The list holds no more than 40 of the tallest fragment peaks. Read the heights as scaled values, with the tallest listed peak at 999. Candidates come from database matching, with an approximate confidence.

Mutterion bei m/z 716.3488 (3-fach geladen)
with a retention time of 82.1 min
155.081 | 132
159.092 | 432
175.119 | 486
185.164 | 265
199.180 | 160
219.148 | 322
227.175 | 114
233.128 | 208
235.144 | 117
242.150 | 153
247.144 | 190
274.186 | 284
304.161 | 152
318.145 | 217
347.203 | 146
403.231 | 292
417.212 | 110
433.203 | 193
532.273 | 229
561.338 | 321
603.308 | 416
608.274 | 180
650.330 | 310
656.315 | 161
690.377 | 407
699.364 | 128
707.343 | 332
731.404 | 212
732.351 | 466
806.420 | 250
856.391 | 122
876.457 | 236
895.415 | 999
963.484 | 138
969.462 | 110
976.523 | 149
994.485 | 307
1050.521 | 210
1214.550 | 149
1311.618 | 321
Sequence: FVESLPYPGYVYEAVEER [confident]
Modifications: none | Formula: C101H143N21O31 | Precursor mass error: -0.6 ppm | Matched intensity: 46% | Cleavages seen: 10 of 17 | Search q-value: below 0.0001 | Measured neutral mass: 2146.025 Da
Peak identities: 175.119 is y1 +R, 304.161 is y2 +E, 433.203 is y3 +E, 532.273 is y4 +V, 603.308 is y5 +A, 732.351 is y6 +E, 895.415 is y7 +Y, 994.485 is y8 +V, 1311.618 is y11 +PGY, 656.315 is y11 2+, 247.144 is b2 +FV, 219.148 is a2, 155.081 is PG internal, 318.145 is YPG internal, 417.212 is PGYV internal

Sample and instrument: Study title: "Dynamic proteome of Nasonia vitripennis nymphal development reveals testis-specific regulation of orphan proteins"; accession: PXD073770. Sample origin: Nasonia vitripennis. Proteolysis was carried out with trypsin. Data acquired on Q Exactive HF.